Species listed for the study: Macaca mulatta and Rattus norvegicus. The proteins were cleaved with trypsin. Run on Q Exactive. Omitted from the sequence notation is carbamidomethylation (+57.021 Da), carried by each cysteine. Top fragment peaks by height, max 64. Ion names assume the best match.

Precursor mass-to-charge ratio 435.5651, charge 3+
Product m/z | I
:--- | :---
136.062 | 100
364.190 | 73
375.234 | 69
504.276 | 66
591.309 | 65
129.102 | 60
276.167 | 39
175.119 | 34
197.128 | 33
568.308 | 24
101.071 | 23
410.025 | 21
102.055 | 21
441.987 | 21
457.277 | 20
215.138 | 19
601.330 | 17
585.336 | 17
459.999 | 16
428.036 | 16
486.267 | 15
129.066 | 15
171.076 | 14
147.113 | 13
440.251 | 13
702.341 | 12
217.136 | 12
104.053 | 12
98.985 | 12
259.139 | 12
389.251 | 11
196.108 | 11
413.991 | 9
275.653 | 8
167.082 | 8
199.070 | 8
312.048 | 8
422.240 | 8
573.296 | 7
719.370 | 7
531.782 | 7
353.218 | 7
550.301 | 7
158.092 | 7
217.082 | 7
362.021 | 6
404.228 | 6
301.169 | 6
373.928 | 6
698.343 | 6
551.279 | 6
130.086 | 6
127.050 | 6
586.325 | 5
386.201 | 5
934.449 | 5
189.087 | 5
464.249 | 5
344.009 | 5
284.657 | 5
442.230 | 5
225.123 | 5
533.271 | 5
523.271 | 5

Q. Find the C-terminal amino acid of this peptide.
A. That is arginine (R).

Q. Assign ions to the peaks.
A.
375.234  y3
504.276  y4
591.309  y5
276.167  y2
175.119  y1
568.308  b5-H2O
101.071  imm Q
102.055  a1
457.277  internal IKSQ
215.138  a2
486.267  y4-H2O
440.251  b4-H2O
702.341  y6-NH3
259.139  y2-NH3
199.070  internal SE-H2O
573.296  y5-H2O
719.370  y6
531.782  y9^2+
353.218  b3-H2O
158.092  y1-NH3
217.082  internal SE
586.325  b5
934.449  y8
189.087  internal SE-CO
284.657  b5-H2O^2+
225.123  b2-H2O
523.271  y9-NH3^2+

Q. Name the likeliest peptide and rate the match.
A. EIKSQQSEVTR, probability 99%

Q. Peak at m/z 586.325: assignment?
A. m/z 586.325 is due to b5, that is, the first 5 residues (EIKSQ), charge 1+.

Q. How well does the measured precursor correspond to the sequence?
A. Calculated m/z 435.5650 implies an error of +0.2 ppm.